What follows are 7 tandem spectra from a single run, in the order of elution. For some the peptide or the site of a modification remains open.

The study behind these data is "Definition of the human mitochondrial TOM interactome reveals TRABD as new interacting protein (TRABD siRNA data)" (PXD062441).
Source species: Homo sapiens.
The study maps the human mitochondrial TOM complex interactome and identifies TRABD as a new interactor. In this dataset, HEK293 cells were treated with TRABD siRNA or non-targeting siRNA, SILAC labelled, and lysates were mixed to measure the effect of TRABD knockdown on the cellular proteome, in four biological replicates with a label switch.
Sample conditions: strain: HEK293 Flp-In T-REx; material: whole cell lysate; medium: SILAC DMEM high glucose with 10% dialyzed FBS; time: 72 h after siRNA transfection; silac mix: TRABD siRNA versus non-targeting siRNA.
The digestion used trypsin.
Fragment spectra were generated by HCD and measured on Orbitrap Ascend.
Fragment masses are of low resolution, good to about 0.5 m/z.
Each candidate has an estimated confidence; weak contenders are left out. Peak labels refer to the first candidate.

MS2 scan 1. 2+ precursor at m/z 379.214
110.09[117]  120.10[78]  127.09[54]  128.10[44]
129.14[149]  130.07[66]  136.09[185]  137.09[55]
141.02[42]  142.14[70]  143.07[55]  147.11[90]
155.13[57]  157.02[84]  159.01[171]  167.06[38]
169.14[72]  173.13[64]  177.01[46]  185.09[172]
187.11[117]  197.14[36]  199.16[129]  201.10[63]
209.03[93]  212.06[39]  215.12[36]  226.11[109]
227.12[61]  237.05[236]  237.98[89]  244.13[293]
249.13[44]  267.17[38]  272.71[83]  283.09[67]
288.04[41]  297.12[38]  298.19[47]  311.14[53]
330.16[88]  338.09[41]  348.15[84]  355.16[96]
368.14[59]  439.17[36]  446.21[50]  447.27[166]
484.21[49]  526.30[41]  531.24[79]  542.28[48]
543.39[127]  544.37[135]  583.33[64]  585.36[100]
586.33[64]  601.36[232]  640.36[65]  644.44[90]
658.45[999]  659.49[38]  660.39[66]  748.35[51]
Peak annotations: 129.14 [a2], 136.09 [immonium Y], 157.02 [b2], 185.09 [y1], 272.71 [y4++], 311.14 [b4], 330.16 [y2-H2O], 348.15 [y2], 447.27 [y3], 526.30 [y4-H2O], 544.37 [y4], 583.33 [y5-H2O], 601.36 [y5], 640.36 [y6-H2O], 658.45 [y6], 659.49 [y6 iso1]
Assignment: VGGPVYR[Label:13C(6)15N(4)]
Estimated confidence: high
Calculated monoisotopic mass: 756.4158 Da; Order taken from the database: none

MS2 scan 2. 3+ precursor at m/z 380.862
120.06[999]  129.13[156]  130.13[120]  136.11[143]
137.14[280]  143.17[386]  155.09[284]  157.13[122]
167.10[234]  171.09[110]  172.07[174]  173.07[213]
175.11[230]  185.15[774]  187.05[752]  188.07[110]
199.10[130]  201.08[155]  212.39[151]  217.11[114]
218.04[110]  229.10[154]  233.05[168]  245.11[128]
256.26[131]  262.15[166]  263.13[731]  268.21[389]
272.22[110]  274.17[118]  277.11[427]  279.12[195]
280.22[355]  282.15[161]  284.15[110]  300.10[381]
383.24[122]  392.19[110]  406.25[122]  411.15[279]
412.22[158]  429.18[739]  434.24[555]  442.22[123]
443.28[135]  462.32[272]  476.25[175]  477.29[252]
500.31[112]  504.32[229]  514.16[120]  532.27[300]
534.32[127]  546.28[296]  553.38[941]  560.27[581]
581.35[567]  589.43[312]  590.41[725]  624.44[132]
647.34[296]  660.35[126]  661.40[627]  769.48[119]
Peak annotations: 120.06 [immonium F], 167.10 [y1-H2O], 185.15 [y1], 262.15 [b2-H2O], 263.13 [b2-NH3], 280.22 [b2], 282.15 [y2-H2O or b5-H2O++], 300.10 [y2], 411.15 [y3-H2O], 429.18 [y3], 434.24 [b4], 514.16 [y8++], 560.27 [y4], 581.35 [b5]
Assignment: LR[Label:13C(6)15N(4)]PGFMEDR[Label:13C(6)15N(4)]
Estimated confidence: high
Calculated monoisotopic mass: 1139.5661 Da; Order taken from the database: P3-G4

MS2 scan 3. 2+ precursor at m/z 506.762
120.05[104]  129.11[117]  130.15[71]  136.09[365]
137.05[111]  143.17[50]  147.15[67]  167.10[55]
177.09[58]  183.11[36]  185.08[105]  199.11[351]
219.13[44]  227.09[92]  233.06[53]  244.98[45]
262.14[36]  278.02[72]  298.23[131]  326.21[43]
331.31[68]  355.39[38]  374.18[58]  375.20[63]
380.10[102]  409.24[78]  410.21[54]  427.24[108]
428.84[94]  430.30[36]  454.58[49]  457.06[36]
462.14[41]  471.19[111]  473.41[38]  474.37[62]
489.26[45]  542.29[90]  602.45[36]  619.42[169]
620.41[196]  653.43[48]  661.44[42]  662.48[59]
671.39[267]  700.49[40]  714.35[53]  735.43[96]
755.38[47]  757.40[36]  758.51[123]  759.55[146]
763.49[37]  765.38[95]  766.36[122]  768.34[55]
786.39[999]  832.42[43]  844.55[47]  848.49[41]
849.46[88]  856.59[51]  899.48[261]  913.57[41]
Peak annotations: 167.10 [y1-H2O], 185.08 [y1], 199.11 [a2], 227.09 [b2], 298.23 [y2], 409.24 [y3-H2O], 427.24 [y3], 471.19 [b4], 542.29 [y4], 671.39 [y5], 768.34 [y6-H2O], 786.39 [y6], 899.48 [y7]
Assignment: LLDEDEIR[Label:13C(6)15N(4)]
Estimated confidence: high
Calculated monoisotopic mass: 1011.5112 Da; Order taken from the database: none

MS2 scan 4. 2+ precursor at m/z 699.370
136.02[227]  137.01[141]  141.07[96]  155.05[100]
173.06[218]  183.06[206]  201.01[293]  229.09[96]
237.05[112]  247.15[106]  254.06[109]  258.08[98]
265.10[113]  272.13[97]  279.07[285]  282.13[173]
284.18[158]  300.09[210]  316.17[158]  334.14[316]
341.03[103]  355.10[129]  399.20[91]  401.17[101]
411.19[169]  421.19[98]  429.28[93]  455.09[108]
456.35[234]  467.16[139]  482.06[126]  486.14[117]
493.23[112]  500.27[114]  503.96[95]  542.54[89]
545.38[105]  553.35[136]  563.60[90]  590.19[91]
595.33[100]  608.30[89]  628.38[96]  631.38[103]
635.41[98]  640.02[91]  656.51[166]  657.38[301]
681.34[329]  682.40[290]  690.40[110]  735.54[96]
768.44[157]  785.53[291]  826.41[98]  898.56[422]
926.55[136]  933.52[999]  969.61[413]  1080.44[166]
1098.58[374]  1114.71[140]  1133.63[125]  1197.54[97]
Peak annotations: 155.05 [y1], 173.06 [a2], 183.06 [b2-H2O], 201.01 [b2], 272.13 [a3], 282.13 [b3-H2O], 300.09 [b3], 401.17 [a4], 411.19 [b4-H2O], 429.28 [b4], 456.35 [y4], 500.27 [b5], 595.33 [b6-H2O], 657.38 [y6], 690.40 [precursor-H2O++], 768.44 [y7-NH3], 785.53 [y7], 898.56 [y8], 969.61 [y9], 1098.58 [y10], 1197.54 [y11]
Assignment: EAVEAIQNSTSIK[Label:13C(6)15N(2)]
Estimated confidence: high
Calculated monoisotopic mass: 1396.7289 Da; Order taken from the database: E1-A2, N8-S9, T10-I12

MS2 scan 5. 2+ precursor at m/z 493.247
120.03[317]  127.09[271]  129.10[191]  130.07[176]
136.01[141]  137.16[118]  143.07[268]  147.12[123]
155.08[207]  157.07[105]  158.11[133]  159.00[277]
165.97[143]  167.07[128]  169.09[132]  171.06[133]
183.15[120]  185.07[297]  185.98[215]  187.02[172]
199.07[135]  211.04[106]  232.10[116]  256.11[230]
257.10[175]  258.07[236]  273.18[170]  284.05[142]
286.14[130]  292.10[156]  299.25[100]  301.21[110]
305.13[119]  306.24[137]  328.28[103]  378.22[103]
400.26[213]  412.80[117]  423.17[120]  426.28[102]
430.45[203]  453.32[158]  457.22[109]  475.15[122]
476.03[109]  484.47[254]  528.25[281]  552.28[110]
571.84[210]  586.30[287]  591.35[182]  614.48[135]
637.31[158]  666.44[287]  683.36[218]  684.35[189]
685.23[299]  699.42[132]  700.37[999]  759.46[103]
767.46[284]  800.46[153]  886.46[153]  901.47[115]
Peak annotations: 159.00 [immonium W], 185.07 [y1], 286.14 [b2], 400.26 [y3 or b3], 484.47 [precursor-H2O++], 586.30 [y4 or b4], 683.36 [y5-NH3], 700.37 [y5], 886.46 [y6]
Assignment: VWNWQSR[Label:13C(6)15N(4)]
Estimated confidence: high
Calculated monoisotopic mass: 984.4805 Da; Order taken from the database: N3-S6

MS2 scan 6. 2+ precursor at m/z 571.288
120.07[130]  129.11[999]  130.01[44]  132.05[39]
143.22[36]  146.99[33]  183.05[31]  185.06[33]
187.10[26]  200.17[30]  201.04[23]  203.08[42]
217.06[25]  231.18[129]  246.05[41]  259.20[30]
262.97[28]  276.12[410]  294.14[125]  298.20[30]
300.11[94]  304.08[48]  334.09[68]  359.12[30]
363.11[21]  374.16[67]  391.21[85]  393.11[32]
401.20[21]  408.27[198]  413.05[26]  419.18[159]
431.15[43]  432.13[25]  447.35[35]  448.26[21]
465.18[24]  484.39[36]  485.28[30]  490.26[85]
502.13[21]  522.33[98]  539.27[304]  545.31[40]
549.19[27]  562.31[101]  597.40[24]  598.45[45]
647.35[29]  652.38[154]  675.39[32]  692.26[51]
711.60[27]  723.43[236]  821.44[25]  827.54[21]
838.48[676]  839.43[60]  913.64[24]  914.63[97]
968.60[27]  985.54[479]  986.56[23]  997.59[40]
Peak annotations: 120.07 [immonium F], 129.11 [a1], 276.12 [a2], 294.14 [y2], 391.21 [a3 or y3-NH3], 401.20 [b3-H2O], 408.27 [y3], 419.18 [b3], 490.26 [b4], 522.33 [y4-NH3], 539.27 [y4], 562.31 [precursor-H2O++], 652.38 [y5], 723.43 [y6], 821.44 [y7-NH3], 838.48 [y7], 839.43 [y7 iso1], 985.54 [y8], 986.56 [y8 iso1]
Assignment: [Carbamidomethyl]-VFDAIMNFK
Estimated confidence: fairly high
Calculated monoisotopic mass: 1140.5638 Da; Order taken from the database: F8-K9

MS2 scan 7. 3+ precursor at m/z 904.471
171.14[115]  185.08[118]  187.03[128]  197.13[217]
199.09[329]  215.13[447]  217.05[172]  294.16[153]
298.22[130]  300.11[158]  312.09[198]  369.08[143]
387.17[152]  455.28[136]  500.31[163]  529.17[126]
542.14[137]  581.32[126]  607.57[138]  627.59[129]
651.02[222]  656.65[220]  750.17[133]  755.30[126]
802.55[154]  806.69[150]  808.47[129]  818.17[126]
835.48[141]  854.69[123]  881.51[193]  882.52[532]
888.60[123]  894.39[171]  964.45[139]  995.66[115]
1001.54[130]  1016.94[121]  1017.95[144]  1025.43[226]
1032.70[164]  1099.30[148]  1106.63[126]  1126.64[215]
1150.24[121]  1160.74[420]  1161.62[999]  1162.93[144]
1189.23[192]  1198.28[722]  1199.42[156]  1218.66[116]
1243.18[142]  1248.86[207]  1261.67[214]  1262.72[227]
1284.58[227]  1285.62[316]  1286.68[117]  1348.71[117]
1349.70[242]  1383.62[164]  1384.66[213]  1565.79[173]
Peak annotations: 199.09 [a2], 387.17 [b3], 529.17 [y5 or b4-H2O], 802.55 [b13++], 882.52 [y9], 888.60 [b7], 964.45 [b16++], 995.66 [y10], 1025.43 [y19++], 1243.18 [y22++]
Assignment: LIC[Carbamidomethyl]C[Carbamidomethyl]DILDVLDK[Label:13C(6)15N(2)]HLIPAANTGESK[Label:13C(6)15N(2)]
Estimated confidence: low